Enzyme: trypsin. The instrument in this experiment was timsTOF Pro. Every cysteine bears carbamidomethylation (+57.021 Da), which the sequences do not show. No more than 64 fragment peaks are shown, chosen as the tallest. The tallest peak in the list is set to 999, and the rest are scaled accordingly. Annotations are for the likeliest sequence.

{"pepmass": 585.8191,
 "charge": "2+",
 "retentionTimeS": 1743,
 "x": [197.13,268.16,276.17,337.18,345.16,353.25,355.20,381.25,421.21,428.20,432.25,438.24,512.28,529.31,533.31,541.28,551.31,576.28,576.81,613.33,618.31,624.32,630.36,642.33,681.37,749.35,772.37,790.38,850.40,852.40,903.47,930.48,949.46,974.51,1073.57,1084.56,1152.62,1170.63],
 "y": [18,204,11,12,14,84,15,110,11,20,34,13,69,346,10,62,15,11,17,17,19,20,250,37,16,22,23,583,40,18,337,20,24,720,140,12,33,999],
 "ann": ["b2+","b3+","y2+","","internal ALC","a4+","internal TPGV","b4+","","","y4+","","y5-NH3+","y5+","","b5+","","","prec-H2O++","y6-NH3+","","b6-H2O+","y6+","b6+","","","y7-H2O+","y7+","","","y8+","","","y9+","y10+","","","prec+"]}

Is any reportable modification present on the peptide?
The answer is no.

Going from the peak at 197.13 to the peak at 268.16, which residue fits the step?
The gap is 71.03, which matches alanine (A), residue mass 71.04.

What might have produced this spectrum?
PVALCTPGVTR, confident

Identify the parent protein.
Outer membrane protein (CCNA_03609, A0A0H3CCM9), residues 104 to 114.

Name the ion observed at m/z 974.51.
That peak, m/z 974.51, is y9+: the last 9 residues (ALCTPGVTR), charge 1+.

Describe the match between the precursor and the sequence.
Error +0.8 ppm vs. calculated m/z 585.8186.